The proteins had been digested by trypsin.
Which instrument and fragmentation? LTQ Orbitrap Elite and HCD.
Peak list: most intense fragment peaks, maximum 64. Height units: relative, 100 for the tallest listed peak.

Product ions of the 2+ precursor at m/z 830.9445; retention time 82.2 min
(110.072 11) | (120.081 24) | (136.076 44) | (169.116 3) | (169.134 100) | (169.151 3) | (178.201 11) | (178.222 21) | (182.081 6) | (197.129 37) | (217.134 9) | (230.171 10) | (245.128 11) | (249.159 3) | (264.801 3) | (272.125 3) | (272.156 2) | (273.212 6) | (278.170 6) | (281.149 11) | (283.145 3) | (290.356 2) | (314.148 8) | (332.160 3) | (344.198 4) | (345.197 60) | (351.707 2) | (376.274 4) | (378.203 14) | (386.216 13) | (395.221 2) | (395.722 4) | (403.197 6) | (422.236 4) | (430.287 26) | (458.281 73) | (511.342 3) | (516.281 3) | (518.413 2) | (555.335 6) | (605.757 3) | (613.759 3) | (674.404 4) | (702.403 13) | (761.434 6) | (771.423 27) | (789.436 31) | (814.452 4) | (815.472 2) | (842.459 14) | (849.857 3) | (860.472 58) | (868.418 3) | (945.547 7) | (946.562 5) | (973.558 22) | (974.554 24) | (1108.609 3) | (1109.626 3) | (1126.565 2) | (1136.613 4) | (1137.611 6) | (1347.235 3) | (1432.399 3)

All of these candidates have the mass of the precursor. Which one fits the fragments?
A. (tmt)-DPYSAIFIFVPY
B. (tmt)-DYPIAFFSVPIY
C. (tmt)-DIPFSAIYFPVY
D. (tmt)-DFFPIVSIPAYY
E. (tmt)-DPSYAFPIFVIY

C
Compare the matched b and y ions: 4 for A, 3 for B, 11 for C, 2 for D and 2 for E.

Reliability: secure, 99%
Matched peaks: 120.081 -> immonium F, 136.076 -> immonium Y, 169.134 -> int(PV-CO), 182.081 -> y1, 197.129 -> int(PV), 217.134 -> int(PF-CO), 230.171 -> tag ion, 245.128 -> int(PF), 281.149 -> y2, 314.148 -> int(PFS-H2O), 332.160 -> int(PFS), 344.198 -> int(FPV), 345.197 -> b1, 378.203 -> y3, 403.197 -> int(PFSA), 430.287 -> a2, 458.281 -> b2, 516.281 -> int(PFSAI), 555.335 -> b3, 674.404 -> a4, 702.403 -> b4, 771.423 -> b5-H2O, 789.436 -> b5, 842.459 -> b6-H2O, 860.472 -> b6, 973.558 -> b7, 974.554 -> b7 13C, 1136.613 -> b8